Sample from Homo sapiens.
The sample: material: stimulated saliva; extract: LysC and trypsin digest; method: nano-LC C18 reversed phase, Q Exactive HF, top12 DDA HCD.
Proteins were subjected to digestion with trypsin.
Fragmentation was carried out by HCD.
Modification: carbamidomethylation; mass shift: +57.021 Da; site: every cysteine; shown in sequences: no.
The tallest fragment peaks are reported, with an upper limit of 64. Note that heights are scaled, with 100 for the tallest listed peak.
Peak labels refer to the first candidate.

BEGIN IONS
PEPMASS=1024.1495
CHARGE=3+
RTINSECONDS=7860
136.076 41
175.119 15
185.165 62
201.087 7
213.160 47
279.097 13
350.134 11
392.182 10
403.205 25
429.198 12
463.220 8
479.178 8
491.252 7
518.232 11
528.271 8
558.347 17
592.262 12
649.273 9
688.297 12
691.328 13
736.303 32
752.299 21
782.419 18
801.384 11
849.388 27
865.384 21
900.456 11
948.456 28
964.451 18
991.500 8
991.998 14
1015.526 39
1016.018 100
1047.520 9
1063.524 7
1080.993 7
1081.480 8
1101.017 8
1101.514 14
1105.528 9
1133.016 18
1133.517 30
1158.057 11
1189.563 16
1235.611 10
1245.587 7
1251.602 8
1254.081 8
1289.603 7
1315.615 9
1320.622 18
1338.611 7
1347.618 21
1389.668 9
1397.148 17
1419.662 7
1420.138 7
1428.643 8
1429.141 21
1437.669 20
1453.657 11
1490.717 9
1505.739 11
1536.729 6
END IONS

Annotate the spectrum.
- Y immonium, 136.08
- y1, 175.12
- internal YDA, 350.13
- internal LYD, 392.18
- y3, 403.21
- internal DAEL, 429.20
- internal LYDA, 463.22
- internal YDAE, 479.18
- y4, 518.23
- y5, 649.27
- y6, 736.30
- y7, 849.39
- y8, 948.46
- y9, 1047.52
- y19-NH3²⁺, 1080.99
- y20-CH4SO²⁺, 1101.02
- y20-CH4SO²⁺ isotope, 1101.51
- y20²⁺, 1133.02
- y20²⁺ isotope, 1133.52
- y21²⁺, 1189.56
- y11, 1235.61
- y22²⁺, 1254.08
- y23²⁺, 1289.60
- y13-H2O, 1419.66
- y25-NH3²⁺, 1420.14
- y25²⁺, 1428.64
- y25²⁺ isotope, 1429.14
- y13, 1437.67

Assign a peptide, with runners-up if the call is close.
TLYDAELSQM[Oxidation]QSHISDTSVVLSMDNNR [good, 85%]; or other [speculative, 15%]

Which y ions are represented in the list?
y1, y3, y4, y5, y6, y7, y8, y9, y11, y13, y20, y21, y22, y23 and y25.

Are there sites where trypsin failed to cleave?
Zero missed sites.

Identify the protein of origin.
Keratin, type II cytoskeletal 3 (KRT3, P12035), residues 337 to 363.